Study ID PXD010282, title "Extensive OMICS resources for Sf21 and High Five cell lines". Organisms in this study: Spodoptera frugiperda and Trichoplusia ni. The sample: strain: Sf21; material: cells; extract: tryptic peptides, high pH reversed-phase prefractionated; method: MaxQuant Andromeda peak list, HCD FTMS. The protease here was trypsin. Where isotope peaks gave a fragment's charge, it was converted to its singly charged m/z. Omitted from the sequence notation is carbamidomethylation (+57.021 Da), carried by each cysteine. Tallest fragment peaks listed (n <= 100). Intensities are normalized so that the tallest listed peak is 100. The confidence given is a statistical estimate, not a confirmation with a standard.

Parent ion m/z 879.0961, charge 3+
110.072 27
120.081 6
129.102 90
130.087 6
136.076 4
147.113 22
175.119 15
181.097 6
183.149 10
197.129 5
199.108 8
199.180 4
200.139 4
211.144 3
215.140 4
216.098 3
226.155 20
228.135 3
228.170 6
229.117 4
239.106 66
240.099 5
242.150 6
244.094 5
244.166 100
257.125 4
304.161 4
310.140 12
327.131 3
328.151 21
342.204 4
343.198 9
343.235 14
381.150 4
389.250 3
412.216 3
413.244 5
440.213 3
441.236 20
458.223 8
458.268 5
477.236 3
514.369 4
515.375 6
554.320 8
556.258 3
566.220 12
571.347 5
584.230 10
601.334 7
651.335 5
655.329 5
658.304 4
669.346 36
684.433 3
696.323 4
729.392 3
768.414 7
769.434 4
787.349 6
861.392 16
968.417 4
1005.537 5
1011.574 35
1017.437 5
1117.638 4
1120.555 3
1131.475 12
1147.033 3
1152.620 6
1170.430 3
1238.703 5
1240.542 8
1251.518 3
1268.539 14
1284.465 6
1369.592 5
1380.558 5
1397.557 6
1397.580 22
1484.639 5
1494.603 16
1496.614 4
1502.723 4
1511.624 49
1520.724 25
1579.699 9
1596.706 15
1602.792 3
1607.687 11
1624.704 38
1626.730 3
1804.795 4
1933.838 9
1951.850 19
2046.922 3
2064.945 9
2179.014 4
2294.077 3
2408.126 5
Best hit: KVDDAEETENHENIPTEIIDVPK
Confidence: very high, 99%
Modified residues: none | Monoisotopic mass: 2634.2661 Da | Precursor mass error: +0.2 ppm | Explained intensity: 72% | Bond coverage: 18 of 22 | Residues the ladder does not order: K1-V2, A5-E6, T8-E9, T16-E17
Annotation: 110.072 (Imm-H), 129.102 (y1-H2O), 130.087 (y1-NH3), 147.113 (y1), 181.097 (int PT-H2O), 197.129 (int VP), 199.108 (int PT), 200.139 (int NI-CO), 211.144 (b2-NH3), 216.098 (int EN-CO), 226.155 (y2-H2O), 228.135 (int NI), 228.170 (b2), 229.117 (int ID), 244.094 (int EN), 244.166 (y2), 310.140 (int PTE-H2O), 328.151 (int PTE), 342.204 (int IID), 343.198 (b3), 343.235 (y3), 381.150 (int ENH), 440.213 (b4-H2O), 441.236 (y4-NH3), 458.223 (b4), 458.268 (y4), 554.320 (y5-NH3), 571.347 (y5), 658.304 (b6), 669.346 (int PTEIID), 684.433 (y6), 787.349 (b7), 861.392 (b15^2+), 1011.574 (y9), 1017.437 (b9), 1131.475 (b10), 1147.033 (b20^2+), 1238.703 (y11), 1240.542 (a11), 1251.518 (b11-NH3), 1268.539 (b11), 1369.592 (a12), 1380.558 (b12-NH3), 1397.580 (b12), 1494.603 (b13-NH3), 1511.624 (b13), 1596.706 (a14), 1607.687 (b14-NH3), 1624.704 (b14), 1804.795 (b16-H2O), 1933.838 (b17-H2O), 1951.850 (b17), 2046.922 (b18-H2O), 2064.945 (b18), 2408.126 (y21)